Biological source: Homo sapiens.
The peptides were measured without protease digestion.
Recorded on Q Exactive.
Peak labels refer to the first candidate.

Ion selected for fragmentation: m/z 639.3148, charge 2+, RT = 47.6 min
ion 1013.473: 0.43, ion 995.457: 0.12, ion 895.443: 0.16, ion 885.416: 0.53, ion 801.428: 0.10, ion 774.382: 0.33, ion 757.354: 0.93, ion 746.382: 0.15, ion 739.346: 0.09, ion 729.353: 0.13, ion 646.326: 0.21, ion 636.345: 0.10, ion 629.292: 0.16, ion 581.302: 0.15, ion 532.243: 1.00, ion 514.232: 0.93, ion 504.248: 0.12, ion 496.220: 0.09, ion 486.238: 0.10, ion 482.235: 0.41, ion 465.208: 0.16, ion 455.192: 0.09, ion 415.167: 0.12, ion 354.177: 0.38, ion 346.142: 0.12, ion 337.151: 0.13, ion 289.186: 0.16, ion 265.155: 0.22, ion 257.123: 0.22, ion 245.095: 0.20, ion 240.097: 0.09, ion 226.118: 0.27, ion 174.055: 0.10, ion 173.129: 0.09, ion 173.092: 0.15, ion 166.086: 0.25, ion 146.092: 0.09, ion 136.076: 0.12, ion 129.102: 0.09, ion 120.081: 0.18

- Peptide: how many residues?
  11 amino acid residues.

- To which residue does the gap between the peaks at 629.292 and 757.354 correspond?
  Subtraction gives 128.062, which matches the residue mass of glutamine (Q) (128.059).

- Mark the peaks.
  y1 166.086, y2 265.155, y6 746.382, b2 245.095, b3 346.142, b5 532.243, b6 629.292, b7 757.354, b8 885.416, b9 1013.473, y4-NH3 504.248, y6-NH3 729.353, b4-H2O 415.167, b5-H2O 514.232, b7-H2O 739.346, b9-H2O 995.457, PQ internal 226.118, QQ internal 257.123, PQQ internal 354.177, PQQQ internal 482.235, PQQQV internal 581.302, F immonium 120.081

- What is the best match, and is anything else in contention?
    M(+15.99)PTSVPQQQVF	firm

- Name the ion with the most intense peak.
  Peak m/z 532.243 -> b5: the first 5 residues (MPTSV), charge 1+.

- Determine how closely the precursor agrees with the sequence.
  The m/z calculates to 639.3134, so the error is +2.2 ppm.

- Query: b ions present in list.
  b2, b3, b5, b6, b7, b8 and b9.

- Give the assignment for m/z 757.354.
  The m/z 757.354 peak is b7, meaning the first 7 residues (MPTSVPQ), charge 1+.